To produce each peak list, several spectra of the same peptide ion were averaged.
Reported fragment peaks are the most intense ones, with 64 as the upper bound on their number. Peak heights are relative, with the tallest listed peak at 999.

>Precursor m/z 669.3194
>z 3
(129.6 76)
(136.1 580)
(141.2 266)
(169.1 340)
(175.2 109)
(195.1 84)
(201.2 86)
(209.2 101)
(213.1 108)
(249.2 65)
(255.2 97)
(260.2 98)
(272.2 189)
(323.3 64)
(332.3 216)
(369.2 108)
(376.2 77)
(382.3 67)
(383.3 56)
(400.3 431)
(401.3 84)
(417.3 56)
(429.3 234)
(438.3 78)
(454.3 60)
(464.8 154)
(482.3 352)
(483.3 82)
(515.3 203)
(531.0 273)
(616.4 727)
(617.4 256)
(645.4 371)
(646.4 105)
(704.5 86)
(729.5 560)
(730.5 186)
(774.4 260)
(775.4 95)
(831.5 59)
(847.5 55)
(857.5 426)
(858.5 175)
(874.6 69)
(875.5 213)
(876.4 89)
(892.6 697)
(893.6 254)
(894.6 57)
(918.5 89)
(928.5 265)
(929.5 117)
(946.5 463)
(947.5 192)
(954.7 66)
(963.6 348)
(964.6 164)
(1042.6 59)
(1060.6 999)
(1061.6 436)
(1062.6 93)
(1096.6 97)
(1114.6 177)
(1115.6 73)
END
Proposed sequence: HAC[Carbamidomethyl]LYETAPAYLTDQPR (prob. 99%)
Modified residues: carbamidomethylation on C3
Cleavages seen: 14 of 16
Stretches of unproven order: H1-A2, L4-Y5
Peak labels: 136.1: immonium Y, 175.2: y1, 209.2: b2, 255.2: y2-NH3, 272.2: y2, 323.3: b5++, 369.2: b3, 382.3: y3-H2O, 400.3: y3, 401.3: y3 iso1, 438.3: b7++, 454.3: a4, 464.8: b8-H2O++, 482.3: b4 or y8++, 515.3: y4, 531.0: y9++, 616.4: y5, 617.4: y5 iso1, 645.4: b5, 646.4: b5 iso1, 729.5: y6, 730.5: y6 iso1, 774.4: b6, 775.4: b6 iso1, 847.5: a7, 857.5: b7-H2O, 858.5: b7-H2O iso1, 874.6: y7-H2O, 875.5: b7, 876.4: b7 iso1, 892.6: y7, 893.6: y7 iso1, 928.5: b8-H2O, 929.5: b8-H2O iso1, 946.5: b8, 947.5: b8 iso1, 963.6: y8, 964.6: y8 iso1, 1042.6: y9-H2O, 1060.6: y9, 1061.6: y9 iso1, 1096.6: b10-H2O, 1114.6: b10, 1115.6: b10 iso1

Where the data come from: The biological source of the sample is Zea mays. Peptides were fragmented with HCD. Fragment tolerance: 0.5 m/z.